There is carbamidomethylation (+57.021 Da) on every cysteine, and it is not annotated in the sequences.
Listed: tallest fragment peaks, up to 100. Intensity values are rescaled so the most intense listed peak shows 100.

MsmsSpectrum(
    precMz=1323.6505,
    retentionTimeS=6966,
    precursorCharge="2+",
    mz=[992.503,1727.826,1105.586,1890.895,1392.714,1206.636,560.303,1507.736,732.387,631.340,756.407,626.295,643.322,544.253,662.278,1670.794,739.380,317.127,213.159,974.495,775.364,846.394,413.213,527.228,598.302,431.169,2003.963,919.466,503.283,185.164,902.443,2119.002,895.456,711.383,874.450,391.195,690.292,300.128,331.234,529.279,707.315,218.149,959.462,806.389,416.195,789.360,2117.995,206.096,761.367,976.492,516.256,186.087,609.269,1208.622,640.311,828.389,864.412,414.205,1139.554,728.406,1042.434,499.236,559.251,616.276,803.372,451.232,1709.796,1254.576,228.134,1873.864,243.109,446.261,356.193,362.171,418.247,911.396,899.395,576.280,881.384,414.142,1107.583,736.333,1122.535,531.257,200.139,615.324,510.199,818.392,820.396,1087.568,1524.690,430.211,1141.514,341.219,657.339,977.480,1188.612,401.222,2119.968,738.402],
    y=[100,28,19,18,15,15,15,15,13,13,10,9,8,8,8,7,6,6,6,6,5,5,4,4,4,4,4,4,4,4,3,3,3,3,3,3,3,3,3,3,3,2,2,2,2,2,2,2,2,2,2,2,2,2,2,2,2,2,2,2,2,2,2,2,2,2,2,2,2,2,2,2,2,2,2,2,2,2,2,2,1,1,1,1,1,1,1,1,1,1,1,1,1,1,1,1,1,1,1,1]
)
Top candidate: IVMGQNLYGYDWTLPYTAGGDLAK, probability 99%
Chemical formula: C122H180N28O36S
Error: +1.1 ppm
Intensity explained: 80%
Backbone bonds with an ion: 20 of 23
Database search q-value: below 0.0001
Protein's organism: Bacillus atrophaeus
Order not fixed by the main ion series: I1-V2, M3-G4, A23-K24
Annotation: 992.503 [y10]; 1727.826 [y16]; 1105.586 [y11]; 1890.895 [y17]; 1392.714 [y13]; 1206.636 [y12]; 560.303 [y6]; 1507.736 [y14]; 732.387 [y8]; 631.340 [y7]; 756.407 [b7]; 626.295 [b6-NH3]; 643.322 [b6]; 1670.794 [y15]; 739.380 [b7-NH3]; 317.127 [int(MGQ)]; 213.159 [b2]; 974.495 [y10-H2O]; 413.213 [int(GQNL)]; 431.169 [int(MGQN)]; 2003.963 [y18]; 919.466 [b8]; 503.283 [y5]; 185.164 [a2]; 902.443 [b8-NH3]; 2119.002 [y19 isotope]; 895.456 [y9]; 391.195 [int(NLY)]; 300.128 [int(GQN)]; 331.234 [y3]; 529.279 [b5]; 218.149 [y2]; 959.462 [b9-NH3]; 416.195 [int(VMGQ)]; 2117.995 [y19]; 976.492 [b9]; 186.087 [int(GQ)]; 864.412 [y16 2+]; 1139.554 [b10]; 728.406 [a7]; 1709.796 [y16-H2O]; 1254.576 [b11]; 228.134 [int(NL)]; 1873.864 [y17-NH3]; 243.109 [int(QN)]; 446.261 [y4]; 356.193 [int(QNL)]; 362.171 [int(PYT)]; 1122.535 [b10-NH3]; 200.139 [y2-H2O]; 615.324 [a6]; 1087.568 [y11-H2O]; 1524.690 [b13-NH3]; 1188.612 [y12-H2O]; 401.222 [b4]; 738.402 [b7-H2O]

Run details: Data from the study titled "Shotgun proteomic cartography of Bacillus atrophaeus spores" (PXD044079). The sample was obtained from Bacillus atrophaeus ATCC 9372. Sample conditions: strain: ATCC 9372; material: spores; extract: SDS-PAGE single band, trypsin digest. For digestion, trypsin was used. Instrument = Q Exactive HF.